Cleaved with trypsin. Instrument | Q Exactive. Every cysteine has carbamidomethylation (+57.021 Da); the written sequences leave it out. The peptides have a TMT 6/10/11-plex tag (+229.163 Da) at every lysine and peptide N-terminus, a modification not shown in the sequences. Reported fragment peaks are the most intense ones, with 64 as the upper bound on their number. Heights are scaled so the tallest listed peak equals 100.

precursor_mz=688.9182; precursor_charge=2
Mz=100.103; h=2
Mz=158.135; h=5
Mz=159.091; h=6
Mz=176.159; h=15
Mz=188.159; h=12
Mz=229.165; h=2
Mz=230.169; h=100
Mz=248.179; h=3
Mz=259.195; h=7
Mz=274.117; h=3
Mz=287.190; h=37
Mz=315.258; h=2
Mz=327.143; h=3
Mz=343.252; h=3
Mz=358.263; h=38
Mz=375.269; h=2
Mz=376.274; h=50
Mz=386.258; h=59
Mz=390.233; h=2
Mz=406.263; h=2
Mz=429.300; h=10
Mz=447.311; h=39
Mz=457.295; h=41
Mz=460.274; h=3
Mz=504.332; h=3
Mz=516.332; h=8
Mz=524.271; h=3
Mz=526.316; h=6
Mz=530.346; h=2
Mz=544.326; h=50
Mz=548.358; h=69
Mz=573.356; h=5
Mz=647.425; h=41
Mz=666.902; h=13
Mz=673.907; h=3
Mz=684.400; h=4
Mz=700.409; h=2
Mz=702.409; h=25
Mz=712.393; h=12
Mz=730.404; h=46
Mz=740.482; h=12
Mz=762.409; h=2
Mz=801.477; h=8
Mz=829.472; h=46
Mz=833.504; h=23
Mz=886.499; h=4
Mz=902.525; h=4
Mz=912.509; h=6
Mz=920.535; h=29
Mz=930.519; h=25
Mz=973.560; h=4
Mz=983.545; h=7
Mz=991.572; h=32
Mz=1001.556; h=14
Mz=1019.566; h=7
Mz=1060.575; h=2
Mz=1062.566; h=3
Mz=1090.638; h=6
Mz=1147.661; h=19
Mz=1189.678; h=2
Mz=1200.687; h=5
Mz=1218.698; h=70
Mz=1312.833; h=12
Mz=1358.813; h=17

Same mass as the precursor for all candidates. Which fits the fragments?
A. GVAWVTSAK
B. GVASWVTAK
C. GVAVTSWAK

Option B: GVASWVTAK. b and y ions matched to peaks: 10 for A, 16 for B and 10 for C.

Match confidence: very strong, 99%
Peak identities: 159.091 is Imm-W, 230.169 is tag ion, 259.195 is a1, 274.117 is internal SW, 287.190 is b1, 358.263 is a2, 376.274 is y1, 386.258 is b2, 429.300 is a3, 447.311 is y2, 457.295 is b3, 516.332 is a4, 526.316 is b4-H2O, 530.346 is y3-H2O, 544.326 is b4, 548.358 is y3, 647.425 is y4, 702.409 is a5, 712.393 is b5-H2O, 730.404 is b5, 801.477 is a6, 829.472 is b6, 833.504 is y5, 902.525 is y6-H2O, 912.509 is b7-H2O, 920.535 is y6, 930.519 is b7, 973.560 is y7-H2O, 983.545 is b8-H2O, 991.572 is y7, 1001.556 is b8, 1090.638 is y8